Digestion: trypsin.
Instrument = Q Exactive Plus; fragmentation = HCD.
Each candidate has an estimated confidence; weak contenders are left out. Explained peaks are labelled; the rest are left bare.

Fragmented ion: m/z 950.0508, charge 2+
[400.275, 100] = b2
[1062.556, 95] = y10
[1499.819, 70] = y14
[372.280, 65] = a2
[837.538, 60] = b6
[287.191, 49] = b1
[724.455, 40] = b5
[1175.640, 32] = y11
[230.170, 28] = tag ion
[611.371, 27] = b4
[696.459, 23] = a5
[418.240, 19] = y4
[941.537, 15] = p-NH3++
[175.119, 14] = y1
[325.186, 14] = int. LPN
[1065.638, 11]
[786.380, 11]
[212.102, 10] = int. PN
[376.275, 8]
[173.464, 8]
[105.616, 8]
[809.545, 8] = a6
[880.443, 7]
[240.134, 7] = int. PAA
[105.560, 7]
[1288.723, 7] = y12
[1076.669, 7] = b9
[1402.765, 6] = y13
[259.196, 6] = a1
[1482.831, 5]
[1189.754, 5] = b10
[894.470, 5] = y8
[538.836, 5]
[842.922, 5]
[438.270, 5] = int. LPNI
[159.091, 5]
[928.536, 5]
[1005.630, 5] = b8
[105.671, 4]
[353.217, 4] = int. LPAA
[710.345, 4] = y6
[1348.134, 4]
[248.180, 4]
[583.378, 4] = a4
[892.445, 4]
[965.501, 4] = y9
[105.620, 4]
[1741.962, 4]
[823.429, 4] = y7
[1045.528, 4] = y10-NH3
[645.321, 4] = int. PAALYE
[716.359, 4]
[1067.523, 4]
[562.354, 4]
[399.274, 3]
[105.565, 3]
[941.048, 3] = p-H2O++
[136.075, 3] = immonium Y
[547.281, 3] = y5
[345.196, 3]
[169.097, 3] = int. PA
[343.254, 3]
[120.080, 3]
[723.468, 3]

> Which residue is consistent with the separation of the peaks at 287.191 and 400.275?
Taking the difference yields 113.084, in agreement with leucine or isoleucine (L/I), residue mass 113.084.

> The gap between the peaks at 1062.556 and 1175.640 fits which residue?
The separation is 113.084, consistent with leucine or isoleucine (L/I) at residue mass 113.084.

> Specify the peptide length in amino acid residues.
The peptide has 16 residues.

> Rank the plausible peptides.
(+229.16)-GLPNILPAALYEAATR
Certainty: secure, 99%

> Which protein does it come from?
Putative calcium ion binding protein (CTHT_0015240, G0S1Y0, Chaetomium thermophilum), residues 216 to 231.